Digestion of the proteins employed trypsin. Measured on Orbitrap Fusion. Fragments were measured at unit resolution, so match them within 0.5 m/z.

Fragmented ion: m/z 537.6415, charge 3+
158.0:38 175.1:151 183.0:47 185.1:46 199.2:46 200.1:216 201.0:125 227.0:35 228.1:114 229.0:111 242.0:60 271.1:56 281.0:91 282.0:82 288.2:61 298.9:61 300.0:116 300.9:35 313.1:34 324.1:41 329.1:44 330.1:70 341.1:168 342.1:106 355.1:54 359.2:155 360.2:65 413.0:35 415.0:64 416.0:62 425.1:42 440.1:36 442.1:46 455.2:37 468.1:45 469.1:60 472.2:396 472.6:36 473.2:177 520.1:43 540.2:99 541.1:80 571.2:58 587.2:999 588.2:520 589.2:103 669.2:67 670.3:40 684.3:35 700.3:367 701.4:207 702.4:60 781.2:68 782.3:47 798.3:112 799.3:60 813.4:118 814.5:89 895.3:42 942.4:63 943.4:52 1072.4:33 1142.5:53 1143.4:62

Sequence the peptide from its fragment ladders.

Neutral mass 1609.903 Da (precursor m/z 537.6415, 3+).

Start at 19.018 (water plus a proton) and follow the y series from the C-terminus:
y1 175.1: +156.1 = R
y2 288.2: +113.1 = L/I
y3 359.2: +71.0 = A
y4 472.2: +113.0 = L/I
y5 587.2: +115.0 = D
y6 700.3: +113.1 = L/I
y7 813.4: +113.1 = L/I
y8 942.4: +129.0 = E
y10 1142.5: +200.1 = a gap that fits A + E, or L/I + S, or T + V (order open)
Delta (MH+ - last y): 468.4 = residues not identified by this step

Here is the b series, read from the N-terminus and starting from a proton (1.007):
b2 228.1: +227.1 = a gap that fits A + R, or K/Q + V, or L/I + N (order open)
b3 341.1: +113.0 = L/I
b4 469.1: +128.0 = K/Q
b5 540.2: +71.1 = A
b6 669.2: +129.0 = E
b7 798.3: +129.1 = E

Together the steps give [227.1]L(K/Q)AEELLDLALR, with each open stretch written as its mass. Each L may be isoleucine.

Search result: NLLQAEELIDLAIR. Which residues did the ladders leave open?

- NL: calculated 227.127, observed 227.1
The peptide's calculated mass is 1609.904 Da.

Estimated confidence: 99%
Peaks accounted for: 158.0: y1-NH3 | 175.1: y1 | 200.1: a2 | 228.1: b2 | 271.1: y2-NH3 | 288.2: y2 | 313.1: a3 | 324.1: b3-NH3 | 341.1: b3 | 359.2: y3 | 455.2: y4-NH3 | 469.1: b4 | 472.2: y4 | 540.2: b5 | 587.2: y5 | 669.2: b6 | 700.3: y6 | 701.4: y6 iso1 | 781.2: b7-NH3 | 798.3: b7 | 799.3: b7 iso1 | 813.4: y7 | 942.4: y8 | 1142.5: y10